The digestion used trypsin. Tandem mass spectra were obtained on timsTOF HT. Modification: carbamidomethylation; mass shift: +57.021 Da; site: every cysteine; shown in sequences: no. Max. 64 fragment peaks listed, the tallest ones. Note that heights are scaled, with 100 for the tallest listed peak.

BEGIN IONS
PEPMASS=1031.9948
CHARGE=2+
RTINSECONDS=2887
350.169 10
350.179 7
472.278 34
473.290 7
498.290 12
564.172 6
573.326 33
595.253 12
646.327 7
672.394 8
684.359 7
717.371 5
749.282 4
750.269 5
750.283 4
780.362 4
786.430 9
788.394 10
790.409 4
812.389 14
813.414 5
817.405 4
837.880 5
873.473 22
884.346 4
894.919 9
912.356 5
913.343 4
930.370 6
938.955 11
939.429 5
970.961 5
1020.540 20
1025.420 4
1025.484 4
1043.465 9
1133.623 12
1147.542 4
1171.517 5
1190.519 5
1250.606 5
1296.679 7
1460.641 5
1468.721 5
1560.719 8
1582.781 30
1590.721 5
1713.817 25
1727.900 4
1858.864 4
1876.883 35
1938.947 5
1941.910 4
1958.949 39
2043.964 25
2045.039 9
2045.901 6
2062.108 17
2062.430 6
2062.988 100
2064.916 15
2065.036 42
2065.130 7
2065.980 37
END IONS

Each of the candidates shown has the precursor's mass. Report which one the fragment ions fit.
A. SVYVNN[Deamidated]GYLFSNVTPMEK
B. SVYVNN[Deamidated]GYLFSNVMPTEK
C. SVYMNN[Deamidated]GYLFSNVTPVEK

The answer is C. For the b and y ions, the match counts are 4 for A, 4 for B and 18 for C.

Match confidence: strong
What each peak is:
b3 350.169
y4 472.278
y5 573.326
b5 595.253
y6 672.394
b7-NH3 750.283
y7 786.430
y8 873.473
b8-H2O 912.356
b8-NH3 913.343
b8 930.370
y16++ 938.955
y9 1020.540
b9 1043.465
y10 1133.623
b10 1190.519
y11 1296.679
y13 1468.721
y14 1582.781
y15 1713.817
y16-H2O 1858.864
y16 1876.883
y17-NH3 1958.949
precursor 2062.988